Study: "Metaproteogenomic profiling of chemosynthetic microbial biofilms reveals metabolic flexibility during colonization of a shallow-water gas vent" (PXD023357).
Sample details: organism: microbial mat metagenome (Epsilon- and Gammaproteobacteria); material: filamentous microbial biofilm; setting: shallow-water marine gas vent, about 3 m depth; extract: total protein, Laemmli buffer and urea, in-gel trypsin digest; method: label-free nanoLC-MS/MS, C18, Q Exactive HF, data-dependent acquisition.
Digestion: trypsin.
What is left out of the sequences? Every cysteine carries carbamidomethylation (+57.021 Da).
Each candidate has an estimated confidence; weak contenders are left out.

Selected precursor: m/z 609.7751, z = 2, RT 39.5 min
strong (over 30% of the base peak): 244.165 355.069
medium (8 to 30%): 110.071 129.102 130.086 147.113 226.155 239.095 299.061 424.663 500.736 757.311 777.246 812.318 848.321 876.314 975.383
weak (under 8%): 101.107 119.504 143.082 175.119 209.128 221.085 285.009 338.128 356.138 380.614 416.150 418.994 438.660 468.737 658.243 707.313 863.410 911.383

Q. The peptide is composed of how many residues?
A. Residues: 10.

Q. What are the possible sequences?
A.
  SMHCM[Oxidation]NVVPK - 99%

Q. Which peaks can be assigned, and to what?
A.
- y2, 244.17
- imm H, 110.07
- y1-H2O, 129.10
- b7, 876.31
- y2-H2O, 226.16
- b6, 777.25
- y1, 147.11
- b7-CH4SO, 812.32
- b8, 975.38
- a7, 848.32
- y1-NH3, 130.09
- y8²⁺, 500.74
- b3-H2O, 338.13
- b3, 356.14
- y8-CH4SO²⁺, 468.74
- b6-NH3²⁺, 380.61
- b8-CH4SO, 911.38
- y7, 863.41
- b7²⁺, 438.66
- imm K, 101.11

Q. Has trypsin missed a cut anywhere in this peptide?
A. Zero missed sites.

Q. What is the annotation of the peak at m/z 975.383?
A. m/z 975.383 represents b8, namely the first 8 residues (SMHCMNVV), charge 1+.